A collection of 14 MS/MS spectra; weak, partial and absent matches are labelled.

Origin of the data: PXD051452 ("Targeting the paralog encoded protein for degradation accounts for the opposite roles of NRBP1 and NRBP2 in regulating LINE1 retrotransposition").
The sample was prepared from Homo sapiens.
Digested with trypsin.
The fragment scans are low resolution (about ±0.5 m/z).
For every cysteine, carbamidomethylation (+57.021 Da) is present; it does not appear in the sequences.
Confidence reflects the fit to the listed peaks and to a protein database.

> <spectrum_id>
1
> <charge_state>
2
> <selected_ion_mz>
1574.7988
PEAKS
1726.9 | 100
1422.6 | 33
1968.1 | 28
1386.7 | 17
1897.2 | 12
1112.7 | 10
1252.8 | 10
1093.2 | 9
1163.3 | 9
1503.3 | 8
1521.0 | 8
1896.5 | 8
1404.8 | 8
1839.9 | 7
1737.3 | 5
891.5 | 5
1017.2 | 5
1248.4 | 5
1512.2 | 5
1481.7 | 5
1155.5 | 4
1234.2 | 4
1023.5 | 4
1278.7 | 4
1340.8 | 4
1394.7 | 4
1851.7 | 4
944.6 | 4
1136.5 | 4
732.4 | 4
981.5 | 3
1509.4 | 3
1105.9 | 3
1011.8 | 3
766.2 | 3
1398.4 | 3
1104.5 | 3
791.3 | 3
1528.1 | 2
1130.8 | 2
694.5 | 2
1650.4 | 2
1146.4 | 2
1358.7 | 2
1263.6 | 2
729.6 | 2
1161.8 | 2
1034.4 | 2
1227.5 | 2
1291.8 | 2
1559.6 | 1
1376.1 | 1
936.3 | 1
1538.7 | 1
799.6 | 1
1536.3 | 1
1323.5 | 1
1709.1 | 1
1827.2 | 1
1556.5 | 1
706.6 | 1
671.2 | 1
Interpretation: VAM[Oxidation]NVYELSSAAGLPCEIDPALVVALSSQK - 0.90
Modified residues: oxidation on M3
Elemental formula: C137H226N34O46S2
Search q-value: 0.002
Protein's organism: Homo sapiens
Matched peaks:
732.4 y7
944.6 y9 +LV
1112.7 y11 +PA
1340.8 y13 +ID
1726.9 y16 +PCE
1839.9 y17 +L
1897.2 y18 +G
1968.1 y19 +A
694.5 b6
1023.5 b9 +ELS
1252.8 b12 +SAA
1422.6 b14 +GL
1404.8 b14-H2O
1394.7 a14

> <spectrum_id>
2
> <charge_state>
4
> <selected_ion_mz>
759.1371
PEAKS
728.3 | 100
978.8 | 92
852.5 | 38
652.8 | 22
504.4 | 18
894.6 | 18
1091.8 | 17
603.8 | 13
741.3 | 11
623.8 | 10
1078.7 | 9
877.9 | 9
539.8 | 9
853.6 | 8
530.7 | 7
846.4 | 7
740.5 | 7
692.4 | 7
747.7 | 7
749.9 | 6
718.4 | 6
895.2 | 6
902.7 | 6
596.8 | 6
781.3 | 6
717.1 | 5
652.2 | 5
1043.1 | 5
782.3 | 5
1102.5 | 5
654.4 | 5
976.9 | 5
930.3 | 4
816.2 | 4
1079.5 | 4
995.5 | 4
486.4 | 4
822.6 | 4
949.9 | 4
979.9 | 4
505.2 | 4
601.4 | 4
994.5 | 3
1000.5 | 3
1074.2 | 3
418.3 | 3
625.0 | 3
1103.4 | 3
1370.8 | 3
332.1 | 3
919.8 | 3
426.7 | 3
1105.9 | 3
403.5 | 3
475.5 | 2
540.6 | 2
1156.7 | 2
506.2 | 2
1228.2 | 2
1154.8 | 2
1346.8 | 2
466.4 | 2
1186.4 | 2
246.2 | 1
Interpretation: FVRPPPSAPEPAPPYLDHYPPYLQER - 0.90
Modified residues: none
Elemental formula: C144H205N35O38
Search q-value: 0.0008
Protein's organism: Homo sapiens
Matched peaks:
902.7 y7
894.6 y14^2+
978.8 y16^2+ +PA
652.8 y16^3+
1043.1 y17^2+ +E
1091.8 y18^2+ +P
728.3 y18^3+
877.9 y23^3+
852.5 b8
1078.7 b10 +PE
539.8 b10^2+
623.8 b12^2+ +PA
853.6 b8 isotope
1079.5 b10 isotope

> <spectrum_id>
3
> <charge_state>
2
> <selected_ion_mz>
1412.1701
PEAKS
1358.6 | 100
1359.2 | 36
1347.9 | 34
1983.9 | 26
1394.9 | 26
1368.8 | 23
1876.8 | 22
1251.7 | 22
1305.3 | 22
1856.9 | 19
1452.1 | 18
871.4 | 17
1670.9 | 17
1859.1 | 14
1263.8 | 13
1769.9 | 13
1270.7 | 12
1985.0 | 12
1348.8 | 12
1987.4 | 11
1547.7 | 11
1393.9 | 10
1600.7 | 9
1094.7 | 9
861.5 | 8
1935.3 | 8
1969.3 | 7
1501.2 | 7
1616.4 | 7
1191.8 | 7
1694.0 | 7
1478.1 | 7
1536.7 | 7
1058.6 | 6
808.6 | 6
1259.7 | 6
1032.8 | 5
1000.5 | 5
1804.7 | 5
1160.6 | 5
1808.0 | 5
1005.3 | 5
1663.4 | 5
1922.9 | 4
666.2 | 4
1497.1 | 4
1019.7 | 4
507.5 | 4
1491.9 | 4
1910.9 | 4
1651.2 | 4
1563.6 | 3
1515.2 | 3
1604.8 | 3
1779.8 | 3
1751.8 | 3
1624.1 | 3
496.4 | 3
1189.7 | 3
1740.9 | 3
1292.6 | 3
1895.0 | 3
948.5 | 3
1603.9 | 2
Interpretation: unidentified

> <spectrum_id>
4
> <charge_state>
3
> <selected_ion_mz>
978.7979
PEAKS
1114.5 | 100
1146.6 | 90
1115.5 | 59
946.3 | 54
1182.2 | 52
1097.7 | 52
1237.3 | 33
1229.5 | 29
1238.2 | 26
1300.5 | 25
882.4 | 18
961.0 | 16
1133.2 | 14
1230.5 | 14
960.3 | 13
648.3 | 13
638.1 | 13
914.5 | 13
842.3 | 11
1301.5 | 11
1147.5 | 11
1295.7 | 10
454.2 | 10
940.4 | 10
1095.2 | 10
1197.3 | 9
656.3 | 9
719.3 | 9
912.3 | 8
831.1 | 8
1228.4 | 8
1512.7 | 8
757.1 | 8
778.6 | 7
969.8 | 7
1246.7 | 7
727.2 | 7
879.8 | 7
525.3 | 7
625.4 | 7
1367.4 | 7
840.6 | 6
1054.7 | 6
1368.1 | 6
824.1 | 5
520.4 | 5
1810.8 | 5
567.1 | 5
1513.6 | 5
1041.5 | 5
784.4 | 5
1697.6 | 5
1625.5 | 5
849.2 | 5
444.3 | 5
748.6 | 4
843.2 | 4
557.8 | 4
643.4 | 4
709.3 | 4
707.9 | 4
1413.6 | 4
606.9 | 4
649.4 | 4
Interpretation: SLGSVQAPSYGARPVSSAAS[Phospho]VYAGAGGSGSR - 0.35; or SLGSVQAPSYGARPVSS[Phospho]AASVYAGAGGSGSR - 0.25; or SLGSVQAPSYGARPVS[Phospho]SAASVYAGAGGSGSR - 0.25
Protein's organism: Homo sapiens
Matched peaks (best match):
520.4 y6
648.3 y8 +GA
719.3 y9 +A
882.4 y10 +Y
831.1 y18^2+
1054.7 y22^2+
1146.6 y24^2+ +PS
1182.2 y25^2+ +A
1295.7 y27^2+ +VQ
912.3 y29^3+ +GS
444.3 b5
643.4 b7 +QA
638.1 b13^2+
1133.2 y25-H3PO4^2+
1197.3 y26-H3PO4^2+
625.4 b7-H2O
1095.2 b23-H3PO4^2+
1097.7 y24-H3PO4^2+ or y23^2+
946.3 parent-H3PO4^3+
649.4 y8 isotope

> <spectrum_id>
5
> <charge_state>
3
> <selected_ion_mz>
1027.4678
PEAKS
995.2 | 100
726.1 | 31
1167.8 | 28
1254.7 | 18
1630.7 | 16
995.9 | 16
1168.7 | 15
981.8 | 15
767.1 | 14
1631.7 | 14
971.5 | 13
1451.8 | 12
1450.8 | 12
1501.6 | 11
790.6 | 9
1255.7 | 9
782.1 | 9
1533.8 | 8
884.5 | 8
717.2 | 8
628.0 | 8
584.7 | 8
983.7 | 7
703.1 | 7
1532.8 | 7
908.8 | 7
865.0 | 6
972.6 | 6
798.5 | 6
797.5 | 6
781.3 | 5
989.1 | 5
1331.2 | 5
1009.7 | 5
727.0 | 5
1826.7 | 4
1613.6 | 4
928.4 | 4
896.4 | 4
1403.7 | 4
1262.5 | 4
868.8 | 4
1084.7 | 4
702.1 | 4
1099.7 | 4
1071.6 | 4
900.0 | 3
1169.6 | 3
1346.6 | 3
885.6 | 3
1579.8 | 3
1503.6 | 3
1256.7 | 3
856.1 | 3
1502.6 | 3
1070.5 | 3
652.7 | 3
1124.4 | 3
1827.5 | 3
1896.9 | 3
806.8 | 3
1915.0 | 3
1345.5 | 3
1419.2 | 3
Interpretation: SLGYHGSSYS[Phospho]PEGVEPVSPVSSPSLTHDK - 0.50; or SLGYHGSS[Phospho]YSPEGVEPVSPVSSPSLTHDK - 0.20; or SLGYHGS[Phospho]SYSPEGVEPVSPVSSPSLTHDK - 0.10; or S[Phospho]LGYHGSSYSPEGVEPVSPVSSPSLTHDK - 0.05
Protein's organism: Homo sapiens
Matched peaks (best match):
797.5 y7
884.5 y8 +S
971.5 y9 +S
1070.5 y10 +V
1167.8 y11 +P
1254.7 y12 +S
628.0 y12^2+
1450.8 y14 +PV
726.1 y14^2+
1579.8 y15 +E
790.6 y15^2+
981.8 y19^2+
1345.5 b12
1501.6 b14 +GV
1630.7 b15 +E
1826.7 b17 +PV
652.7 b13-H3PO4^2+
1532.8 b15-H3PO4
767.1 b15-H3PO4^2+
865.0 b17-H3PO4^2+
995.2 parent-H3PO4^3+
885.6 y8 isotope
1168.7 y11 isotope
1255.7 y12 isotope
1451.8 y14 isotope
1502.6 b14 isotope
1631.7 b15 isotope
1827.5 b17 isotope

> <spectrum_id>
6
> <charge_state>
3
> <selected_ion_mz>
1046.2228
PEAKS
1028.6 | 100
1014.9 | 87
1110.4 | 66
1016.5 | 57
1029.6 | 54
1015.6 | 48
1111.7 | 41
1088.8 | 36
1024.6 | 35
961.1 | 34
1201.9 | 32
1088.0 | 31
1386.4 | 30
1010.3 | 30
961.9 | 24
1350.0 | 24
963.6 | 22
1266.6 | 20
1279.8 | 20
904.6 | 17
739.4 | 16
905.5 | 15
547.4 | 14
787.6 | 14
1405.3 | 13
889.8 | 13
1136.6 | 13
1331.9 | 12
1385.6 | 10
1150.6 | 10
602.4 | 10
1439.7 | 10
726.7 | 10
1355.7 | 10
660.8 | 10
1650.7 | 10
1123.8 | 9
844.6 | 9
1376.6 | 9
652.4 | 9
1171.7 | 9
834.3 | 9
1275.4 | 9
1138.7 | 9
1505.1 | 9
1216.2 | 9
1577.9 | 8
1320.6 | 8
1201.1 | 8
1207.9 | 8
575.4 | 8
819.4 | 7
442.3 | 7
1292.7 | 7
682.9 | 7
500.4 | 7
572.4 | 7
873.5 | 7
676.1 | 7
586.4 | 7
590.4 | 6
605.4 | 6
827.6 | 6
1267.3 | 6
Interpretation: no confident match

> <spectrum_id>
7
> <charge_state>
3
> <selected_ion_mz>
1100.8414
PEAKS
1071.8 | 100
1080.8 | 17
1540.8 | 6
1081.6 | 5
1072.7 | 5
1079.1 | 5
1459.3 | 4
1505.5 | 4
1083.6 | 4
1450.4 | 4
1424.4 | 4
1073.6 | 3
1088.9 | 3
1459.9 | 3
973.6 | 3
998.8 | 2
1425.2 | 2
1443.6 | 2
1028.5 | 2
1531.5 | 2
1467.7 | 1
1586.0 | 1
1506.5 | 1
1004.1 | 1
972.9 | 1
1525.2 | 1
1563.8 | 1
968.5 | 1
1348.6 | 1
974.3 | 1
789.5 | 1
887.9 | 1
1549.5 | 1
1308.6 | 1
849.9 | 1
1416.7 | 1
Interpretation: none found

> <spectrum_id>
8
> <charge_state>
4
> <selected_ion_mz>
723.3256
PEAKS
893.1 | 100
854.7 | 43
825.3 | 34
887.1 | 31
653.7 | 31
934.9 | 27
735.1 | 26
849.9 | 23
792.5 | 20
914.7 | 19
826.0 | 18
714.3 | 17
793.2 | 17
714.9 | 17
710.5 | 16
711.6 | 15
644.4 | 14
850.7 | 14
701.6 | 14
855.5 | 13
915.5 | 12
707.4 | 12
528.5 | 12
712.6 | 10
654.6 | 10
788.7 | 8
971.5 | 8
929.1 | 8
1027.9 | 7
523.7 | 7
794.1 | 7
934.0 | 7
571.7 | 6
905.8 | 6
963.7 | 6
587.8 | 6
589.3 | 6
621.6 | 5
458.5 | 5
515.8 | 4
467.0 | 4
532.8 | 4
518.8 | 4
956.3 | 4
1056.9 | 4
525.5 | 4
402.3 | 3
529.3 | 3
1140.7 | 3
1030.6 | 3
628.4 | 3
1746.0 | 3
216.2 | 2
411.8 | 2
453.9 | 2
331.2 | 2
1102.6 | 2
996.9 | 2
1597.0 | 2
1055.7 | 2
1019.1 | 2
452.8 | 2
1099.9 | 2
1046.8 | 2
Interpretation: TNNAQNGHLLEDDYYSPHGM[Oxidation]LANGSR - 0.90
Modified residues: oxidation on M20
Elemental formula: C120H180N38O44S
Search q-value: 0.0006
Protein's organism: Homo sapiens
Matched peaks:
571.7 y11^2+
653.7 y12^2+ +Y
735.1 y13^2+ +Y
792.5 y14^2+ +D
849.9 y15^2+ +D
914.7 y16^2+ +E
854.7 y23^3+
216.2 b2 +TN
793.2 b14^2+
528.5 y10^2+ or y14^3+

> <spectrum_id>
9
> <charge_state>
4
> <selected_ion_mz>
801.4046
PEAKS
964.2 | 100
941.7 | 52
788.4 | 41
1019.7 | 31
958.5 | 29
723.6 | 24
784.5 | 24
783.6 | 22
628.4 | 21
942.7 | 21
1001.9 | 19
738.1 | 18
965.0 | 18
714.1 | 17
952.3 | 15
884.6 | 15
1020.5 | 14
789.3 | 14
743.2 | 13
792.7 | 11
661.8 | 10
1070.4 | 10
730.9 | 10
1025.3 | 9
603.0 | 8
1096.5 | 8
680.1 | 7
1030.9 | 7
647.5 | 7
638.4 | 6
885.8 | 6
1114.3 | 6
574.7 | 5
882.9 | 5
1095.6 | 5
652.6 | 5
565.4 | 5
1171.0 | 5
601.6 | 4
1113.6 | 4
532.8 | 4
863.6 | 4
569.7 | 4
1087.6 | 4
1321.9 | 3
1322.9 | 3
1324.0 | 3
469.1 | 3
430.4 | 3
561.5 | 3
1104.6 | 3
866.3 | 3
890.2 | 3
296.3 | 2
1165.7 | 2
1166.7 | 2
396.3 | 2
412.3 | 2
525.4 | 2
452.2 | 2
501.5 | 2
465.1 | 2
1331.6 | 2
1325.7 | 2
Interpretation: LSIPKPNLNSTGVNM[Oxidation]M[Oxidation]SSVHLQQNNYGVK - 0.90
Modified residues: oxidation on M15 and oxidation on M16
Elemental formula: C136H224N40O45S2
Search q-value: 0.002
Protein's organism: Homo sapiens
Matched peaks:
884.6 y15^2+
941.7 y16^2+ +N
628.4 y16^3+
1019.7 y18^2+ +GV
1113.6 y20^2+ +ST
964.2 y26^3+
863.6 b8
1165.7 b11 +NST
1321.9 b13 +GV
661.8 b13^2+
952.3 b18^2+
296.3 b3-H2O
714.1 y19^3+ or b20^3+
1001.9 b19^2+ or y27^3+
1070.4 y19^2+ or b20^2+
1322.9 b13 isotope

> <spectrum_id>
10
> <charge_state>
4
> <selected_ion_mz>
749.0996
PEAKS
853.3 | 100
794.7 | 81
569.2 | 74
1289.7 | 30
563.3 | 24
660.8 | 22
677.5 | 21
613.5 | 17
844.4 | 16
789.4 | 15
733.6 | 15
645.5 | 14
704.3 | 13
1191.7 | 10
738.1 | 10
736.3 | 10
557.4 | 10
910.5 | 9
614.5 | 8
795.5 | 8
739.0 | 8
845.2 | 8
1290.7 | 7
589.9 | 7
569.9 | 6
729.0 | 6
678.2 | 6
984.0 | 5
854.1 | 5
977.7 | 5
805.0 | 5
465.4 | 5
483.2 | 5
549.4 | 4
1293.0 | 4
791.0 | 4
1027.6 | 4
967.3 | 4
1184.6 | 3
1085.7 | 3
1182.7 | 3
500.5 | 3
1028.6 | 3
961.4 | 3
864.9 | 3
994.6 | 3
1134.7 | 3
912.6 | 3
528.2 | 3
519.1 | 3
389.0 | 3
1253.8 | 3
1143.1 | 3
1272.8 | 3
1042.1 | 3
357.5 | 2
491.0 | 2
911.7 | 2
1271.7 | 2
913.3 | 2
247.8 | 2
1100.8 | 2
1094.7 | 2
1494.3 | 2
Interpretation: IKDQQPDSDM[Oxidation]DPNSSGEGVNSVSSSIKR - 0.90
Modified residues: oxidation on M10
Elemental formula: C119H197N37O51S
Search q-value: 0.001
Protein's organism: Homo sapiens
Matched peaks:
677.5 y6
389.0 y7^2+ +V
977.7 y9 +NS
660.8 y13^2+
704.3 y14^2+ +S
853.3 y17^2+ +PNS
569.2 y17^3+
910.5 y18^2+ +D
984.0 y19^2+ +M[Oxidation]
357.5 b3 +IKD
613.5 b5 +QQ
912.6 b8 +PDS
1027.6 b9 +D
645.5 b11^2+ +M[Oxidation]D
1271.7 b11-H2O
794.7 b14^2+ or y23^3+
844.4 y17-H2O^2+ or y17-NH3^2+
1289.7 b11 or b25^2+
614.5 b5 isotope

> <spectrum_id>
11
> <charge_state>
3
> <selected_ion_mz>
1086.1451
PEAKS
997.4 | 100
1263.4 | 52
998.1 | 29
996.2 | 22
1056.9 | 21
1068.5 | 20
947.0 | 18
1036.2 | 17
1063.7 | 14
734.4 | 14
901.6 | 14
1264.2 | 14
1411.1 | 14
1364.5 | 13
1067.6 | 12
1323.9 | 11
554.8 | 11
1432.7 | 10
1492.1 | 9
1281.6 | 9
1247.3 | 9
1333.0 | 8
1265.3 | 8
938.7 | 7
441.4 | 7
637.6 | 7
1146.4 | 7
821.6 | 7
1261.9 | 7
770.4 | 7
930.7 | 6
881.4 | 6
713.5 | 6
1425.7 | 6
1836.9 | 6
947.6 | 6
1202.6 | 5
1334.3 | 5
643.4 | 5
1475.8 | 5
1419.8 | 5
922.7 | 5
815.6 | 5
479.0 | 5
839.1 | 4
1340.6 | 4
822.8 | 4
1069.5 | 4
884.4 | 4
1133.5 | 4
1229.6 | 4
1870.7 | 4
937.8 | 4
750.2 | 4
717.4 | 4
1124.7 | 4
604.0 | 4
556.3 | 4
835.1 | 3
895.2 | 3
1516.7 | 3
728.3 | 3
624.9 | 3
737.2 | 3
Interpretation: SM[Oxidation]ANEANSEEAITPQQSAELASM[Oxidation]ELNESSR - 0.60
Matched peaks:
1068.5 y9
770.4 y14^2+
947.0 y17^2+ +PQQ
997.4 y18^2+ +T
1261.9 y23^2+
734.4 b7
1263.4 b12
1364.5 b13 +T
1333.0 b25^2+
1133.5 b11-NH3
1323.9 b25-H2O^2+
1069.5 y9 isotope
1264.2 b12 isotope

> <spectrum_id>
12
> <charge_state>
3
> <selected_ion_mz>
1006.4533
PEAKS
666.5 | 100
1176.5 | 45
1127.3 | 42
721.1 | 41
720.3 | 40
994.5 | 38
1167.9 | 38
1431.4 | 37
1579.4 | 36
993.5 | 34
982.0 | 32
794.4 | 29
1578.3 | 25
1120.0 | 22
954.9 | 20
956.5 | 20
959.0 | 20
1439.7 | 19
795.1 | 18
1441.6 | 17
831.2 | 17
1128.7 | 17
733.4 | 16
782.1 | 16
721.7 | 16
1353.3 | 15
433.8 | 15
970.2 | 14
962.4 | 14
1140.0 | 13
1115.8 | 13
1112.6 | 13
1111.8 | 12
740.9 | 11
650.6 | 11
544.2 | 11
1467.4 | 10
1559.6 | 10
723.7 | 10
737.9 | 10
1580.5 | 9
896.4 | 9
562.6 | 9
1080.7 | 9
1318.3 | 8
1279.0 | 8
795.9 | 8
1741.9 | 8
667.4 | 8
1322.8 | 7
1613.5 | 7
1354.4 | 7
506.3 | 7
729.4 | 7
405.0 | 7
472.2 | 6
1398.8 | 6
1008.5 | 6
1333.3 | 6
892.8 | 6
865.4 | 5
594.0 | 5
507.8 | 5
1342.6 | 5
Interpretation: KT[Phospho]SFDQDSDVDIFPSDFPTEPPSLPR - 0.35; or KTS[Phospho]FDQDSDVDIFPSDFPTEPPSLPR - 0.35; or KTSFDQDS[Phospho]DVDIFPSDFPTEPPSLPR - 0.20
Protein's organism: Homo sapiens
Matched peaks (best match):
472.2 y4
666.5 y6 +PP
795.1 y7 +E
896.4 y8 +T
993.5 y9 +P
1342.6 y12 +SDF
1439.7 y13 +P
720.3 y13^2+
794.4 y14^2+ +F
1115.8 y20^2+
544.2 b4
1318.3 b11
1431.4 b12 +I
1578.3 b13 +F
1111.8 b19^2+
1176.5 b20^2+ +E
1333.3 b12-H3PO4
740.9 b13-H3PO4^2+
1127.3 b20-H3PO4^2+
1167.9 b20-H2O^2+ or b20-NH3^2+

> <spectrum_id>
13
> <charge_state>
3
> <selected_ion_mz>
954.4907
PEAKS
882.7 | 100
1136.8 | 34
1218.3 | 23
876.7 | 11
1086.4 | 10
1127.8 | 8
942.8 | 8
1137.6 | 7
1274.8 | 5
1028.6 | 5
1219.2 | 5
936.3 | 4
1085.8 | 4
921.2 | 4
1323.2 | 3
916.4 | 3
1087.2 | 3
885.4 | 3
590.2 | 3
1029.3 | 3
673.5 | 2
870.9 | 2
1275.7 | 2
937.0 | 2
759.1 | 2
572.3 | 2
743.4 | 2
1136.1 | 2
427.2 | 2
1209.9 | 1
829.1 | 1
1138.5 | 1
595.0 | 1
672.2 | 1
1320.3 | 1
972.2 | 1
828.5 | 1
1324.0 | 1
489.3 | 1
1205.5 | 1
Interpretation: not identified

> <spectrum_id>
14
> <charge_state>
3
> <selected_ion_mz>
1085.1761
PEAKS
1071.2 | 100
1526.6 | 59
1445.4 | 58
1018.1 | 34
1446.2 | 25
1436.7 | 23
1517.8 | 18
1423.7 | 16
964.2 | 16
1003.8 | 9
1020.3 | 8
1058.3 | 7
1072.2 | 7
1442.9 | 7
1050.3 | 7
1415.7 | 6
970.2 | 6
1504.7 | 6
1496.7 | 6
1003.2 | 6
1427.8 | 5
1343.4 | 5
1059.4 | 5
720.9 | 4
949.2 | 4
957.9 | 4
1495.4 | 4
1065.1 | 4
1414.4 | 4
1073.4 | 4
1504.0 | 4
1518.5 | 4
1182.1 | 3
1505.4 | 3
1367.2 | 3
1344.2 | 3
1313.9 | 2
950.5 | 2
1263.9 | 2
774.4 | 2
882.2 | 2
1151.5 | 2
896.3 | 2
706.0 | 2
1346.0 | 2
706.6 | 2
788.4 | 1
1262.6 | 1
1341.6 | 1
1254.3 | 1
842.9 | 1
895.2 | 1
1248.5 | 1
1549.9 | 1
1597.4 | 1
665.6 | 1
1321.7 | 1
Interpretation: no reliable match